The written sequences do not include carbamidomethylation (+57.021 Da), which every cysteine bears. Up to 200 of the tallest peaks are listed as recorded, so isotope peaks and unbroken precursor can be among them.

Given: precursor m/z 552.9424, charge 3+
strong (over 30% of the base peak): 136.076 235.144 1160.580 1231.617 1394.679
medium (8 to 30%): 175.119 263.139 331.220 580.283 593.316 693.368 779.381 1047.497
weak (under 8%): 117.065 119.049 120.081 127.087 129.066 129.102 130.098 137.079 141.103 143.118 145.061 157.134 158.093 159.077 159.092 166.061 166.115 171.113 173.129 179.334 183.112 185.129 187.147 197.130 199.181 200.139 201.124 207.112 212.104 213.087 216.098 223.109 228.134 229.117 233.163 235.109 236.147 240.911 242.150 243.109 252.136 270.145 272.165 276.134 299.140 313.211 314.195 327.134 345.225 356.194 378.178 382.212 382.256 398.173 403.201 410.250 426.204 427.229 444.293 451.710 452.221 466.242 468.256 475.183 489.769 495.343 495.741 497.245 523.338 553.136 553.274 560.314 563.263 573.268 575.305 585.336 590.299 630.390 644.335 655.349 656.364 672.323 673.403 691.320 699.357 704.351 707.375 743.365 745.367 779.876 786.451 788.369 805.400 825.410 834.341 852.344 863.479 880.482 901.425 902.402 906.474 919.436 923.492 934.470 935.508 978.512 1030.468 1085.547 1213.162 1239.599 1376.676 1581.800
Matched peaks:
175.119 → y1 +R
331.220 → y2 +R
166.115 → y2^2+
593.316 → y4 +FD
805.400 → y6 +PD
403.201 → y6^2+
919.436 → y7 +N
495.741 → y8^2+ +A
1047.497 → y9 +G
1160.580 → y10 +L
1231.617 → y11 +A
1394.679 → y12 +Y
779.381 → y13^2+ +Y
263.139 → b2 +VY
426.204 → b3 +Y
497.245 → b4 +A
158.093 → y1-NH3
313.211 → y2-H2O
314.195 → y2-NH3
575.305 → y4-H2O
691.320 → y5-NH3
788.369 → y6-NH3
901.425 → y7-H2O
451.710 → y7-NH3^2+
1030.468 → y9-NH3
1376.676 → y12-H2O
235.144 → a2
129.066 → internal GA
143.118 → internal LG-CO
157.134 → internal AL-CO
171.113 → internal LG
185.129 → internal AL
207.112 → internal YA-CO
212.104 → internal NP
213.087 → internal PD
235.109 → internal YA
242.150 → internal ALG
243.109 → internal GAN
299.140 → internal YY-CO
327.134 → internal YY
356.194 → internal LGAN
398.173 → internal YYA
475.183 → internal PDFD
120.081 → Imm-F
136.076 → Imm-Y
137.079 → Imm-Y 13C
236.147 → a2 13C
779.876 → y13^2+ 13C
Peptide candidates:
* VYYALGANPDFDRR (very strong)
PTMs: none
Chemical formula: C75H109N21O22
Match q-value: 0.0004

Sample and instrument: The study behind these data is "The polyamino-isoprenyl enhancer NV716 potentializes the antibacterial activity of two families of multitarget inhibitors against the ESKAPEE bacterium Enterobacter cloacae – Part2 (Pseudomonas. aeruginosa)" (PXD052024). The analysed material came from Pseudomonas aeruginosa BWHPSA046. Target proteins of the cyclophostin/cyclipostin analog inhibitor probe CyC32yne were captured from a total lysate of Pseudomonas aeruginosa PAO1 by click-chemistry activity-based protein profiling. Probe-treated lysate was compared with a DMSO control lysate by label-free proteomics. The sample: strain: PAO1; material: total cell lysate; extract: streptavidin enrichment of desthiobiotin-clicked proteins. Digestion of the proteins employed trypsin. Instrument: Q Exactive Plus. Charge deconvolution was applied to those fragments whose charge was readable.